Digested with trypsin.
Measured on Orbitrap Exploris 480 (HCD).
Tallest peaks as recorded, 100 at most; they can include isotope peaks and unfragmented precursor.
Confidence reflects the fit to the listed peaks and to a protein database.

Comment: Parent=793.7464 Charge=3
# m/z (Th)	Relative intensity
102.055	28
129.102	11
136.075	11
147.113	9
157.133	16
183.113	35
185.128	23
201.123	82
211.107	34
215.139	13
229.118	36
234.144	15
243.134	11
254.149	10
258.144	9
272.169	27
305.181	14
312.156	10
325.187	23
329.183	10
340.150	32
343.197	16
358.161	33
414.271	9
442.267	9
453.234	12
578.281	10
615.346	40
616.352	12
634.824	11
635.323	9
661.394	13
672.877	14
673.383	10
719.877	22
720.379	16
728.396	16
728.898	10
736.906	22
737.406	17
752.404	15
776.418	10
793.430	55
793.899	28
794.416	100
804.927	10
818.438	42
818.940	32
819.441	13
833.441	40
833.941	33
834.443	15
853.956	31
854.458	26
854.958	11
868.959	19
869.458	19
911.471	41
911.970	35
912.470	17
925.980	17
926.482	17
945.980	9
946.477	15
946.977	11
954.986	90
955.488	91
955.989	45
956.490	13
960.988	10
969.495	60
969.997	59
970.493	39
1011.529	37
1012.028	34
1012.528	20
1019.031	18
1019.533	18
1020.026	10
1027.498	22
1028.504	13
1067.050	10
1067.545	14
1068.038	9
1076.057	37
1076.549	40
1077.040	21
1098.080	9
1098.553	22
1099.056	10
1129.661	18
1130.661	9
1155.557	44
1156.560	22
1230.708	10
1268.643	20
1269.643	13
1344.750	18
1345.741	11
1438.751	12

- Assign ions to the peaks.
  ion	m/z
y5	615.346
y6	752.404
y9	1027.498
y11	1155.557
y11 2+	578.281
y12	1268.643
y12 2+	634.824
y14	1438.751
y14 2+	719.877
y15 2+	776.418
y16 2+	804.927
y17 2+	833.441
y18 2+	868.959
y19 2+	925.980
y20 2+	969.495
y21 2+	1019.031
b2	185.128
b4	343.197
b5	442.267
y20-NH3 2+	960.988
b3-H2O	254.149
b4-H2O	325.187
a2	157.133
a5	414.271
int(SAV)	258.144
int(ASAV)	329.183
imm. E	102.055
y5 isotope	616.352
y12 2+ isotope	635.323
y14 2+ isotope	720.379
y17 2+ isotope	833.941
y17 2+ 2nd isotope	834.443
y18 2+ isotope	869.458
y19 2+ isotope	926.482
y20 2+ isotope	969.997
y20 2+ 2nd isotope	970.493
y21 2+ isotope	1019.533
y21 2+ 2nd isotope	1020.026
y9 isotope	1028.504
y11 isotope	1156.560
y12 isotope	1269.643

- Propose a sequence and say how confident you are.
  LASAVSNAGGLGLLGAGSMHPETLR (very likely, 90%)
Likely also present: EVELSDAYQNTGAQLVKEVASK [z=3] - y1 147.113, b2 229.118, y2 234.144, y3 305.181, b3 358.161, y11 1129.661, y12 1230.708, y13 1344.750